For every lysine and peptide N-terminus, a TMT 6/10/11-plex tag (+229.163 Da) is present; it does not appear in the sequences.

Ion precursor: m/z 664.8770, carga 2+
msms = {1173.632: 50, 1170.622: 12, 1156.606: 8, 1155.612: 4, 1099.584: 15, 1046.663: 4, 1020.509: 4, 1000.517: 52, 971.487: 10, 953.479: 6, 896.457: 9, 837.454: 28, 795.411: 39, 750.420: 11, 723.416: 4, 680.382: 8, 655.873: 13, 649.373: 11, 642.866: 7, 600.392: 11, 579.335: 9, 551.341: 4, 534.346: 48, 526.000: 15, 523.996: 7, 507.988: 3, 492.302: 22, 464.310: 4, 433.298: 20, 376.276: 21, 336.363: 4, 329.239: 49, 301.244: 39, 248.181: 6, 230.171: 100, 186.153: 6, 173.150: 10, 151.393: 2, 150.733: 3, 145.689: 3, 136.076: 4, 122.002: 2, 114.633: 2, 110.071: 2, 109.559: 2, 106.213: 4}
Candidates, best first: {"VYSTDTGK": "99%"}
PTMs: only the fixed ones
Chemical formula: C53[13C]8H99N11[15N]2O19
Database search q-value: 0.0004
Neutral mass: 1327.739 Da
Annotation: 230.171 intact tag, 1000.517 y7, 329.239 b1, 534.346 y3, 301.244 a1, 795.411 b5, 837.454 y6, 492.302 b2, 376.276 y1, 433.298 y2, 655.873 precursor-H2O^2+, 649.373 y4, 750.420 y5, 896.457 b6, 579.335 b3, 680.382 b4, 953.479 b7, 136.076 Y immonium, 464.310 a2, 551.341 a3

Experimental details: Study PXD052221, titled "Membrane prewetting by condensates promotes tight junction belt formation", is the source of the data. Sample from Canis lupus familiaris. Recorded for this sample: strain: MDCK-II. Protease: trypsin. Spectra were acquired on Orbitrap Fusion Lumos.